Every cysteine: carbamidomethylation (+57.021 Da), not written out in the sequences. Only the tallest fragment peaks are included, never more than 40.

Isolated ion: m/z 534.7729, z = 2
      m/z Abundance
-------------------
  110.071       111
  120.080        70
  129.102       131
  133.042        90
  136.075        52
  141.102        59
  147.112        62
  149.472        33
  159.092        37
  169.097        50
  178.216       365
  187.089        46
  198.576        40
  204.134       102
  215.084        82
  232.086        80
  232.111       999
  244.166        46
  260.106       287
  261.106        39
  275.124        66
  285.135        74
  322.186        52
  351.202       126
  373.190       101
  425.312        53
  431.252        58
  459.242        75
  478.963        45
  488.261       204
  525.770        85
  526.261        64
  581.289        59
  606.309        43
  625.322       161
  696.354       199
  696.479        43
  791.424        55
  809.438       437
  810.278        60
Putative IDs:
- CVLAHHFGK, probability 99%
Mods: only the fixed ones; Chemical formula: C48H73N15O11S; Calculated mass: 1067.5335 Da; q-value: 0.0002; Organism: Homo sapiens; Precursor neutral mass: 1067.531 Da; Peptide ends: one end was not made by the enzyme
Ion assignments: {"imm. H": 110.071, "imm. F": 120.080, "y1-H2O": 129.102, "a1": 133.042, "y1": 147.112, "y2": 204.134, "a2": 232.111, "b2": 260.106, "int HH": 275.124, "int HF": 285.135, "int LAH": 322.186, "y3": 351.202, "b3": 373.190, "int LAHH": 459.242, "y4": 488.261, "parent-H2O^2": 525.770, "parent-NH3^2": 526.261, "b5": 581.289, "y5": 625.322, "y6": 696.354, "y7": 809.438}

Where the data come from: The sample was obtained from Homo sapiens. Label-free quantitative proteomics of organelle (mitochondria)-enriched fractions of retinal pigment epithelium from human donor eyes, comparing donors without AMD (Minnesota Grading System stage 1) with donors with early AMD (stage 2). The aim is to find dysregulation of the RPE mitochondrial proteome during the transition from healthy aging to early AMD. Experimental condition: material: retinal pigment epithelium, organelle-enriched fraction; clinical group: early AMD (Minnesota Grading System stage 2). Protease: trypsin. Acquisition was done on Orbitrap Fusion Lumos.